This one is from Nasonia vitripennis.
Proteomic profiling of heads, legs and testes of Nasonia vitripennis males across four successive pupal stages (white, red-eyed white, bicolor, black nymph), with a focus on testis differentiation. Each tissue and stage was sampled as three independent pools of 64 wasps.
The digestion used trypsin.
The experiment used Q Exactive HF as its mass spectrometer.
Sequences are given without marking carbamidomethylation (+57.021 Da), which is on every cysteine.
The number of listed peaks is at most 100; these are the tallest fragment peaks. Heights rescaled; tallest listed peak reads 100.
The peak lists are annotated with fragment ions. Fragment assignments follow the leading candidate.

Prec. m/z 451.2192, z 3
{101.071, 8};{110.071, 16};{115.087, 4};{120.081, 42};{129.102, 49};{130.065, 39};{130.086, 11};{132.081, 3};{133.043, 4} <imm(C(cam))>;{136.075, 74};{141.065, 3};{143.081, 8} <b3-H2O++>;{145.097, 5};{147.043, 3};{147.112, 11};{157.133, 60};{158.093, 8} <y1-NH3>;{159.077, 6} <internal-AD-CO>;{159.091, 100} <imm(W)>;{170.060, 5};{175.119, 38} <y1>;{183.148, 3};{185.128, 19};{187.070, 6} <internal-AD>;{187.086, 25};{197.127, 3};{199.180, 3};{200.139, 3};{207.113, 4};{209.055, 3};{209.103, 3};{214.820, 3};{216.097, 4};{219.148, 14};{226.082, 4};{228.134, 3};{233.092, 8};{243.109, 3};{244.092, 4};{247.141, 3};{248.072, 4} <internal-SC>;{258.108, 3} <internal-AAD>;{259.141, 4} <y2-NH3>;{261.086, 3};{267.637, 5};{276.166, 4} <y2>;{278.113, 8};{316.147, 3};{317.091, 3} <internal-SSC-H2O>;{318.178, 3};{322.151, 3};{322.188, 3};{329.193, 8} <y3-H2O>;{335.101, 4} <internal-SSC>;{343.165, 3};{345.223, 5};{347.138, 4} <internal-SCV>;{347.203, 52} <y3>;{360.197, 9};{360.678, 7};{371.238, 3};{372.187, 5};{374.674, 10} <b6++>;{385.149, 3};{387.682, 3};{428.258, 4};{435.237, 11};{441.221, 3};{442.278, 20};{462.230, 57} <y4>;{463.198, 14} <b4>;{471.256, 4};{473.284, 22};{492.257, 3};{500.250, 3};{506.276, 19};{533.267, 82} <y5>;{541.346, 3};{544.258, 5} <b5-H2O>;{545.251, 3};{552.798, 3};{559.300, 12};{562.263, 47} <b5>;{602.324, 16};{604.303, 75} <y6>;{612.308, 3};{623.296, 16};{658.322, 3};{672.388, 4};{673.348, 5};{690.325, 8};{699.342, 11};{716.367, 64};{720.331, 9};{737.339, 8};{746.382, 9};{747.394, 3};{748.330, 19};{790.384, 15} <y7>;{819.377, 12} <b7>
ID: KSSCVWAADATR
Probability: 99%
Theoretical neutral mass: 1350.6350 Da
Precursor error: +0.5 ppm
Intensity explained: 42%
Backbone bonds with an ion: 8 of 11
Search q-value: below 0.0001
Protein match: Chitin-binding type-2 domain-containing protein (100115255, A0A7M6UDL0)
Position in protein: 140-151
Species: Nasonia vitripennis